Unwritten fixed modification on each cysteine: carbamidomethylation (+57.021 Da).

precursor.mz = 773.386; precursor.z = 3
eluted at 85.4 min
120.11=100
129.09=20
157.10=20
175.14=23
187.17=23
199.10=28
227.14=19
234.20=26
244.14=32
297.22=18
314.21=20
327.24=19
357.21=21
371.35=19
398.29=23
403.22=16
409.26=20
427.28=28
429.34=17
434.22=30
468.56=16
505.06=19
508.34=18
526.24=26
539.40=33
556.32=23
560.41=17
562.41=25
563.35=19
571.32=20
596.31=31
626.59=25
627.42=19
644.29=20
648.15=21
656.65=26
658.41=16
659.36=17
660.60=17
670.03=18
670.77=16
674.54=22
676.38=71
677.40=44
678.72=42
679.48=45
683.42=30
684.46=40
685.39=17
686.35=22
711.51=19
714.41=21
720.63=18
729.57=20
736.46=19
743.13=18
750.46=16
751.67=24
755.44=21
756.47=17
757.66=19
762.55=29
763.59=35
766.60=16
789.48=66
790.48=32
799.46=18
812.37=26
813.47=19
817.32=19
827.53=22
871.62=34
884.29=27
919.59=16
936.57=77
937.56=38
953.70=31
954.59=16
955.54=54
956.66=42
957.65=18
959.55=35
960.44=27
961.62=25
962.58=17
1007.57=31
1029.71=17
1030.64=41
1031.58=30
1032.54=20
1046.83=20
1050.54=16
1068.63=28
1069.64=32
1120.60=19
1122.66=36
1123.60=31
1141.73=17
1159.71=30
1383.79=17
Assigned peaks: 120.11 (imm. F); 936.57 (y8); 676.38 (y6); 789.48 (y7); 955.54 (b9); 937.56 (y8 M+1); 1122.66 (y10); 871.62 (y16 2+); 790.48 (y7 M+1); 1007.57 (y9); 1123.60 (y10 M+1); 434.22 (y4); 1068.63 (b10); 656.65 (b12 2+); 234.20 (y2); 562.41 (y5); 175.14 (a2); 686.35 (a6); 827.53 (b7); 714.41 (b6); 799.46 (a7); 659.36 (y6-NH3); 658.41 (y6-H2O)
Peptide: SDFQVHLGALQDAFLNQAESK
Posterior probability: 99%
Other candidates: n/a
Modified residues: none
Molecular formula: C102H156N28O34
Calculated monoisotopic mass: 2317.1339 Da
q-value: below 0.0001
Protein match: Cyclic nucleotide-binding domain-containing protein (TGME49_219070, S8EN17)
Species: Toxoplasma gondii
Neutral mass: 2317.136 Da

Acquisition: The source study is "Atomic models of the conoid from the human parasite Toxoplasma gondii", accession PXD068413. The biological source of the sample is Toxoplasma gondii. Digestion enzyme: trypsin. Spectra were acquired on Orbitrap Eclipse. Low-resolution MS/MS; allow 0.5 m/z on fragment masses.